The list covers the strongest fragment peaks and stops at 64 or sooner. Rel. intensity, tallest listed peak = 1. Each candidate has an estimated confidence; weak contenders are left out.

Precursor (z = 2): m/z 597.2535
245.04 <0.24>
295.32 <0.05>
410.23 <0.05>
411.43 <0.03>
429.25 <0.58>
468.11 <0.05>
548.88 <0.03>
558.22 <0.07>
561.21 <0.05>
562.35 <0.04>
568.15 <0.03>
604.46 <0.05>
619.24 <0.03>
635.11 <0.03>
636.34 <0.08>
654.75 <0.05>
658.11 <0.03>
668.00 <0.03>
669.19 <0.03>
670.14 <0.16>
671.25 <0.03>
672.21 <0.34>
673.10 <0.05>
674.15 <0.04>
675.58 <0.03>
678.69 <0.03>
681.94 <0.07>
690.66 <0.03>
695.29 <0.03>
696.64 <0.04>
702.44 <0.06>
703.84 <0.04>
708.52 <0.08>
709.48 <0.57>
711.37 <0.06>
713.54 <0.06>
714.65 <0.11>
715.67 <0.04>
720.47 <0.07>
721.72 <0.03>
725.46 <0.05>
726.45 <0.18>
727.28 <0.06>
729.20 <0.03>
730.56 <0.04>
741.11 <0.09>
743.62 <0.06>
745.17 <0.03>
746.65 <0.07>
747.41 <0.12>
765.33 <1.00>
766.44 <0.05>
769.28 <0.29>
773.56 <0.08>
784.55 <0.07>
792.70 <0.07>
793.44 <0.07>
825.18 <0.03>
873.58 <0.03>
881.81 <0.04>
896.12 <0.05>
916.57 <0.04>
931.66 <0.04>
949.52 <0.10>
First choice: FFDPEEPSPE
P(correct): 0.99
Formula: C55H72N10O20; Theoretical neutral mass: 1192.4924 Da; Error: +0.0 ppm; Explained intensity: 37%; Backbone bonds with an ion: 5 of 9; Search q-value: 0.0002; Taxon: Schizosaccharomyces pombe; Order taken from the database: P4-E5, P7-S8, P9-E10
Fragment assignments: 245.04 is y2; 295.32 is b2; 410.23 is b3; 429.25 is y4; 558.22 is y5; 636.34 is b5; 747.41 is b6-H2O; 765.33 is b6; 949.52 is b8

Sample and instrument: Material from Schizosaccharomyces pombe OY26 was analysed. Cells lysed in RIPA with protease inhibitors, short in-gel run on 4-12% Bis-Tris gel, reduction/alkylation, in-gel digestion (AspN or GluC, 16 h), C18 StageTip desalting; nanoLC C18 110 min gradient, Orbitrap Elite, top-20 CID in ion trap. Recorded for this sample: strain: oy26; material: whole cell lysate; extract: in-gel digest with GluC. Proteolytic enzyme: Glu-C. Note that the data were acquired on LTQ Orbitrap Elite with CID fragmentation. Fragment masses are of low resolution, good to about 0.5 m/z.